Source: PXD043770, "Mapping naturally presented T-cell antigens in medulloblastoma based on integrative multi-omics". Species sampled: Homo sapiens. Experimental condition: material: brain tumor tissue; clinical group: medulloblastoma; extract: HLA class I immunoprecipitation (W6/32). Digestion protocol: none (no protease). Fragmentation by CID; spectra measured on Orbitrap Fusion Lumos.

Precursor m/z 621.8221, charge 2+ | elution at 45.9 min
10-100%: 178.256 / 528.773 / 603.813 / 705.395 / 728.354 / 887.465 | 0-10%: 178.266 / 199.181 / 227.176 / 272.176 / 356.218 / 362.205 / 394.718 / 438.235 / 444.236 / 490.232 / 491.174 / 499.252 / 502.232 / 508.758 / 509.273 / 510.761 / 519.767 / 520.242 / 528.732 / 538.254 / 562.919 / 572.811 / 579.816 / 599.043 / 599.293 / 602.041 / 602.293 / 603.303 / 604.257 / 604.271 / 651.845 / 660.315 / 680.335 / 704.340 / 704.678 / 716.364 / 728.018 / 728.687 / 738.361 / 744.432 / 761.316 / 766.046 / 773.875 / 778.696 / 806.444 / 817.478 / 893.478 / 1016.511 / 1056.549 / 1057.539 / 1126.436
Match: SVYSTPVFSQK 0.99
Modified residues: none; Mass error: +0.4 ppm; Matched intensity: 20%; Bonds covered: 6 of 10; From protein: Gamma-aminobutyric acid receptor subunit gamma-2 (GABRG2, P18507); Location: 12-22; Protein's organism: Homo sapiens; Precursor neutral mass: 1241.630 Da; Order not fixed by the main ion series: S1-V2, P6-V7, S9-K11
Fragment ions: y3 at 362.205, y4 at 509.273, y6 at 705.395, y7 at 806.444, y8 at 893.478, y9 at 1056.549, y9^2+ at 528.773, b5 at 538.254, y7-H2O^2+ at 394.718, y8-H2O^2+ at 438.235, y9-H2O^2+ at 519.767, b5-H2O at 520.242, b7-H2O at 716.364